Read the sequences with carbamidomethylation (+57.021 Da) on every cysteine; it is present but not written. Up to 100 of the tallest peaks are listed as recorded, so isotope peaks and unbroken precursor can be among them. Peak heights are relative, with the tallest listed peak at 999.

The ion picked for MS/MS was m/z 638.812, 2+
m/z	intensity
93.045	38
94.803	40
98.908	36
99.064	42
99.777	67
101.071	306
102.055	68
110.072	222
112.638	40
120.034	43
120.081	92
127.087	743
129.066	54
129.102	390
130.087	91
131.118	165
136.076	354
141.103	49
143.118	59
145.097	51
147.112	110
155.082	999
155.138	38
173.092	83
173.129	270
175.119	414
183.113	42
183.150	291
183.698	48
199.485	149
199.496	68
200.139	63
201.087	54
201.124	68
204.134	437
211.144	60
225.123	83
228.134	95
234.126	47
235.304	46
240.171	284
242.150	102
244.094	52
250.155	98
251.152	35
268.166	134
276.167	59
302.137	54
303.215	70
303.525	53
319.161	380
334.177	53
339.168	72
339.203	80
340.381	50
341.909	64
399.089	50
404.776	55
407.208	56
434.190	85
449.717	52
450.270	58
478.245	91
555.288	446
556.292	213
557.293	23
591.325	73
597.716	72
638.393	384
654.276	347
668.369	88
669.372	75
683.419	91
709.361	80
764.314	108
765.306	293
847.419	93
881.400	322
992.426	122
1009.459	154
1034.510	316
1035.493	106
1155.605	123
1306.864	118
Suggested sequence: GPIQVQGYDN[Deamidated]GK
Confidence: high
Elemental formula: C55H85N15O20; Intensity explained: 54%; Cleavages seen: 8 of 11; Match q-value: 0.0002; Protein: Putative collagen alpha-1(V) chain (A0A5K4FDX2); Observed mass: 1275.609 Da; Residues whose order the peaks leave open: G1-P2, V5-Q6, G7-Y8
Assignments: b2 (155.08), a2 (127.09), y2 (204.13), y1-H2O (129.10), y3 (319.16), immonium Y (136.08), y6 (654.28), y8 (881.40), immonium Q (101.07), y7-NH3 (765.31), internal-PI-CO (183.15), a3 (240.17), y9 (1009.46), b3 (268.17), y9-NH3 (992.43), y1 (147.11), y7-H2O (764.31), internal-IQ (242.15), b3-H2O (250.16), internal-QV (228.13), y1-NH3 (130.09), y4 (434.19), internal-PIQ (339.20), internal-QV-CO (200.14), internal-PI (211.14), y3-NH3 (302.14)

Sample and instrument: Sample from Schistosoma mansoni. The sample: material: esophageal fragment; time: adult, 45 days after mouse infection. The digest was prepared with trypsin.